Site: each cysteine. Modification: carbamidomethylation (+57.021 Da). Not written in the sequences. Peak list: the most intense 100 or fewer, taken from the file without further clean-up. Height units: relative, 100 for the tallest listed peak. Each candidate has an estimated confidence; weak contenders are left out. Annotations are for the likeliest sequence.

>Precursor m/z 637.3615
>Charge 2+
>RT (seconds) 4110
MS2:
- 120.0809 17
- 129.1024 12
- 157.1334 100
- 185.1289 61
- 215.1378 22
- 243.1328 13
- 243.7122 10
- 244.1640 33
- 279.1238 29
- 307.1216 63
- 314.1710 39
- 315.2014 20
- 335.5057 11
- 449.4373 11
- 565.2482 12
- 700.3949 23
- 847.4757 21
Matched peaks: 244.1640: y2 +PK; 315.2014: y3 +A; 700.3949: y7; 847.4757: y8 +F; 185.1289: b2 +AI; 314.1710: b3 +E; 129.1024: y1-H2O; 157.1334: a2; 215.1378: int(IE-CO); 243.1328: int(IE); 120.0809: imm(F)
Candidates, best first:
1. AIELFGTQVAPK | confident
Modified residues: none | Molecular formula: C59H96N14O17 | Mass error: +0.5 ppm | Share of listed intensity explained: 72% | Protein match: Luciferase-like domain-containing protein (SPD_0249, A0A0H2ZLN3) | Location: 328-339 | Neutral mass: 1272.708 Da | Residues the ladder does not order: A1-I2, G6-V9, P11-K12

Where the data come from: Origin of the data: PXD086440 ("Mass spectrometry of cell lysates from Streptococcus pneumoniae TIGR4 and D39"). The study covers Streptococcus pneumoniae TIGR4 and Streptococcus pneumoniae D39. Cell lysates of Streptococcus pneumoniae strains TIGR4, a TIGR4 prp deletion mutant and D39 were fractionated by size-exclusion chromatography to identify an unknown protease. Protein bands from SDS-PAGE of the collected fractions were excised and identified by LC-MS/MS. Digestion of the proteins employed trypsin. Data acquired on Q Exactive HF.